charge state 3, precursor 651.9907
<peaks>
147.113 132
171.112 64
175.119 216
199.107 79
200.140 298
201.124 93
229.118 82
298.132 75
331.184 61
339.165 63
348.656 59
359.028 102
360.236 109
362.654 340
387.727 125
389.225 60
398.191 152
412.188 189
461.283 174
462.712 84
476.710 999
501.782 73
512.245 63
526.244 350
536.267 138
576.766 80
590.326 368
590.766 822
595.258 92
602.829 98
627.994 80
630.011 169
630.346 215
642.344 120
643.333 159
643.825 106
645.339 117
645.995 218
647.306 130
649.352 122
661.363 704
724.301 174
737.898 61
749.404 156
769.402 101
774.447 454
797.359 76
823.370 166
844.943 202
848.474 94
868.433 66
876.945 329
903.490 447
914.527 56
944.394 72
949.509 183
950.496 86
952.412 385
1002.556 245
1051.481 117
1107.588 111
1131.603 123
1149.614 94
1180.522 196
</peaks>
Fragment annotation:
| m/z | ion |
|---|---|
| 175.12 | y1 |
| 201.12 | int. EV-CO |
| 229.12 | int. EV |
| 298.13 | b5²⁺ |
| 331.18 | y6²⁺ |
| 360.24 | y3 |
| 362.65 | b6²⁺ |
| 387.73 | y7²⁺ |
| 412.19 | b7²⁺ |
| 461.28 | y4 |
| 476.71 | b8²⁺ |
| 501.78 | y9²⁺ |
| 526.24 | b9²⁺ |
| 590.33 | y5 |
| 590.77 | b10²⁺ |
| 595.26 | b5 |
| 646.00 | p-H2O³⁺ |
| 647.31 | b11²⁺ |
| 661.36 | y6 |
| 724.30 | b6 |
| 774.45 | y7 |
| 823.37 | b7 |
| 903.49 | y8 |
| 952.41 | b8 |
| 1002.56 | y9 |
| 1051.48 | b9 |
| 1131.60 | y10 |
| 1180.52 | b10 |
Top candidate: REHGDEVEVELAETGKR
Probability: 0.99
PTMs: none | Formula: C80H132N26O31 | Calculated monoisotopic mass: 1952.9552 Da | Share of listed intensity explained: 64% | Backbone bonds with an ion: 11 of 16 | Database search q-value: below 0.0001 | Measured neutral mass: 1952.950 Da | Order not fixed by the main ion series: R1-D5, G15-K16

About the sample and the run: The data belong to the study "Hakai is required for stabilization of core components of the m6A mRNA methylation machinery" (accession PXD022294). The specimen is from Drosophila melanogaster. Sample conditions: strain: S2R+; material: cells; genotype: control knockdown (lacZ dsRNA). Proteins were cut into peptides with trypsin. Acquired on Q Exactive Plus with HCD.